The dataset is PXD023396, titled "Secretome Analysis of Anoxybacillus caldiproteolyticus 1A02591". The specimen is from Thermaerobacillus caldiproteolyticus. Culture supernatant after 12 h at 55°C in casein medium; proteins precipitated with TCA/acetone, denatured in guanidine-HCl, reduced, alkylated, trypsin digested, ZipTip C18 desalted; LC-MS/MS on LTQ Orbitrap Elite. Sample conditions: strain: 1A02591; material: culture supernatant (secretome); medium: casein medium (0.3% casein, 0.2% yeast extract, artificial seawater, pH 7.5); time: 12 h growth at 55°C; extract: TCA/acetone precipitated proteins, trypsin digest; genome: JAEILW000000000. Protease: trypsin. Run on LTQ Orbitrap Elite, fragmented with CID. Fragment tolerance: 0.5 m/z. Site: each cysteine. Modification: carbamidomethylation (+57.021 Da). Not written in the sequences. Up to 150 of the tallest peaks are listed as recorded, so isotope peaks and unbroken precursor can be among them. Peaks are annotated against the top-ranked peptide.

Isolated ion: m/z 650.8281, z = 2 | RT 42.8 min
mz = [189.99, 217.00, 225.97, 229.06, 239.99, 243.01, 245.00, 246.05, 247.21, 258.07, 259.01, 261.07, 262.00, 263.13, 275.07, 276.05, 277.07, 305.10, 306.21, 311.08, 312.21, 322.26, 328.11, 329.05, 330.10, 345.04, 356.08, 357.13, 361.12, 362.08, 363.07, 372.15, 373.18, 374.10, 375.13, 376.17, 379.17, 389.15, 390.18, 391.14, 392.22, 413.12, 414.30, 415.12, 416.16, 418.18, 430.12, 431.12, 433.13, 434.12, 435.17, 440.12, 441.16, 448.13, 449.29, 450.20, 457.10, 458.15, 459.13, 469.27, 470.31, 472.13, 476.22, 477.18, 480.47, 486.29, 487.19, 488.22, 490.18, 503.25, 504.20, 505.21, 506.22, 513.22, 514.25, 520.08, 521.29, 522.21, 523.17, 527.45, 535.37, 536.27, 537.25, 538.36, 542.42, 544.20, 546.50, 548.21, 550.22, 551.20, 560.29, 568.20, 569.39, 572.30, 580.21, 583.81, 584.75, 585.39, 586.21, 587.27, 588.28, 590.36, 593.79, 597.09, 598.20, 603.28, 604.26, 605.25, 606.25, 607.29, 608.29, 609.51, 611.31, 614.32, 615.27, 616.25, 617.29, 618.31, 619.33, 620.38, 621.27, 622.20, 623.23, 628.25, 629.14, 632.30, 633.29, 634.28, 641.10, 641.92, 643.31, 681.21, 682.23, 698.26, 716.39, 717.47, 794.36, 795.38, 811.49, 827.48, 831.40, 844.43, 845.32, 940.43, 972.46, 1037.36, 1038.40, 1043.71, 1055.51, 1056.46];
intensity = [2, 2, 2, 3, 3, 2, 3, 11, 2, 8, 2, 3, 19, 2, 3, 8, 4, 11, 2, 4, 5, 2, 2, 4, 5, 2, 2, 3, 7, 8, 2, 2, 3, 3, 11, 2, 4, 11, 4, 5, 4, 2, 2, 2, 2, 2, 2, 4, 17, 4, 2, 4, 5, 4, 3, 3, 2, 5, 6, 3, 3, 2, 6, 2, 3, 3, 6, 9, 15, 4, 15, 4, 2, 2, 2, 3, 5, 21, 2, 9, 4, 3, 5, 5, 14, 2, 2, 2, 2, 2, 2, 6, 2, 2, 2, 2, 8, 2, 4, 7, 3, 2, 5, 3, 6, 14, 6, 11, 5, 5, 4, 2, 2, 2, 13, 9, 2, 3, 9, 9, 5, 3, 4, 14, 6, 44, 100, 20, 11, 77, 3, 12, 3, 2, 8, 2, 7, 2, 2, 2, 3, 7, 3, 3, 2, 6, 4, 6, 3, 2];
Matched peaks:
y2 246.05
y3 361.12
y4 490.18
y5 603.28
y6 716.39
y7 844.43
y9^2 522.21
b2 258.07
b3 329.05
b4 457.10
b7 811.49
b8 940.43
b9 1055.51
b2-H2O 239.99
b3-H2O 311.08
b4-NH3 440.12
b5-NH3 568.20
b6-NH3 681.21
b7-NH3 794.36
precursor-H2O^2 641.92
b5-NH3 M+1 569.39
y5 M+1 604.26
b6-NH3 M+1 682.23
y6 M+1 717.47
b7-NH3 M+1 795.38
y7 M+1 845.32
b9 M+1 1056.46
Peptide candidates:
1) QEAQQLIEN(deam)AR - firm
Elemental formula: C53H89N17O21 | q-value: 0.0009 | From protein: ATP synthase subunit b (atpF, A0A7W0BXY8) | Measured neutral mass: 1299.642 Da